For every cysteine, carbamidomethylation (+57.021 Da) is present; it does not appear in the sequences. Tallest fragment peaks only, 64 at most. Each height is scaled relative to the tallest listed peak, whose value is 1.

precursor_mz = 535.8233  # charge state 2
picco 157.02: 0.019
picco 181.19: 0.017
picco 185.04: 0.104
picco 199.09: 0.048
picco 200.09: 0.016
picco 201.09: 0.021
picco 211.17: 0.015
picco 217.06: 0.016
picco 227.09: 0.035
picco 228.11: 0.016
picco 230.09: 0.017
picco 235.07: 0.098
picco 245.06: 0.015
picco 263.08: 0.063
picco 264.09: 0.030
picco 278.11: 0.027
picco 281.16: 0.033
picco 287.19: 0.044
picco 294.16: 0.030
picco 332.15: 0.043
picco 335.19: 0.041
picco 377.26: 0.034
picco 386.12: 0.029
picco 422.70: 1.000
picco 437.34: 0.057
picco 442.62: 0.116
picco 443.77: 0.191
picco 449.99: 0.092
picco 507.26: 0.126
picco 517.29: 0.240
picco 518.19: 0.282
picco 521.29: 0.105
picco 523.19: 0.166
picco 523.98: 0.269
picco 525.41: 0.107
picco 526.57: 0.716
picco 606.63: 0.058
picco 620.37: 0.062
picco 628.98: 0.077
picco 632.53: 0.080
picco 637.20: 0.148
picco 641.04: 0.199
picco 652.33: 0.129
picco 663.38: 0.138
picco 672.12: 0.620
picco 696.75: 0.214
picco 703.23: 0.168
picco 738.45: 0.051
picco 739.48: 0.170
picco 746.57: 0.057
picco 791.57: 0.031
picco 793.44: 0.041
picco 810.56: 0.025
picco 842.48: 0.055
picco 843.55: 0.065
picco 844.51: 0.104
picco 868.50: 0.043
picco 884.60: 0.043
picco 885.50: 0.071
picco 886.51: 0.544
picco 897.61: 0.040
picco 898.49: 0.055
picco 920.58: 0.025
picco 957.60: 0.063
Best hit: IAFSSTSLLK[Label:2H(4)] - very strong
Modifications: a SILAC label on K10
Calculated mass: 1069.6321 Da
Mass error: -0.1 ppm
Explained intensity: 27%
Backbone bonds with an ion: 6 of 9
Protein match: Acyl-coenzyme A thioesterase 9, mitochondrial (ACOT9, Q9Y305)
Residues: 241-250
Species: Homo sapiens
Observed mass: 1069.632 Da
Order not shown by the fragments: S5-S7
What each peak is: 185.04: b2 | 332.15: b3 | 377.26: y3 | 443.77: y8^2 | 526.57: parent-H2O^2 | 652.33: y6 | 739.48: y7 | 868.50: y8-H2O | 886.51: y8 | 920.58: b9 | 957.60: y9

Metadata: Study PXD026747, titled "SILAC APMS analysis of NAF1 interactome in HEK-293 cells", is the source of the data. The sample material stems from Homo sapiens. Recorded for this sample: strain: Flp-In T-REx 293; material: cells; time: 3 h induction. Enzyme: trypsin. The instrument in this experiment was LTQ Orbitrap Elite. Fragment masses are of low resolution, good to about 0.5 m/z.